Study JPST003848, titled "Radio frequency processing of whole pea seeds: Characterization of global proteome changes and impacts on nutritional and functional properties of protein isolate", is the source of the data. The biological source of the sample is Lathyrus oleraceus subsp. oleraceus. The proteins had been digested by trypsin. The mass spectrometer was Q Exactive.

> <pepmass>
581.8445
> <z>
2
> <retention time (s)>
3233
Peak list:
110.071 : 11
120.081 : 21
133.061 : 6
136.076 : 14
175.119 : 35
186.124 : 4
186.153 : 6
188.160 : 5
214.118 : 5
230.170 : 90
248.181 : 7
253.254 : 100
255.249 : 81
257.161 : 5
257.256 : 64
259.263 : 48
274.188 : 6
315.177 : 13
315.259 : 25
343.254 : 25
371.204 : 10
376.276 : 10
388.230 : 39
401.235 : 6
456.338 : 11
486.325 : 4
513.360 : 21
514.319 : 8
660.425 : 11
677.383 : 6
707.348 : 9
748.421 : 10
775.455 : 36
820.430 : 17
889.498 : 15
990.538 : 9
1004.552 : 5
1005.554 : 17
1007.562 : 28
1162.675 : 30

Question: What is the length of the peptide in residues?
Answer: The peptide has 8 residues.

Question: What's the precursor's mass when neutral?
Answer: 1161.674 Da, where the mass equals 2 times (m/z − 1.00728).

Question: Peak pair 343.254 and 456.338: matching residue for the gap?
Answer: Observed 113.084, residue mass 113.084, matched to leucine or isoleucine (L/I).

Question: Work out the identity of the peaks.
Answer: 175.119 [y1+ +R], 274.188 [y2+ +V], 388.230 [y3+ +N], 707.348 [y6+ +GFD], 820.430 [y7+ +I], 343.254 [b1+ +[+229.1629]-I], 456.338 [b2+ +I], 513.360 [b3+ +G], 660.425 [b4+ +F], 775.455 [b5+ +D], 889.498 [b6+ +N], 257.161 [y2-NH3+], 371.204 [y3-NH3+], 315.259 [a1+], 1162.675 [prec+], 120.081 [imm(F)], 230.170 [intact tag]

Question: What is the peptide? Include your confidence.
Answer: [+229.1629]-IIGFDNVR - almost certain, 99%

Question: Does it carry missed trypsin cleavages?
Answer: No missed cleavages.

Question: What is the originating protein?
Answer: Ribulose bisphosphate carboxylase small subunit, chloroplastic 3 (RBCS.3A, P07689, Pisum sativum), residues 158 to 165; number of other genes with the same peptide: 4.

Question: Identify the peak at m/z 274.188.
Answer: Peak at m/z 274.188, assigned y2+: the last 2 residues (VR), charge 1+.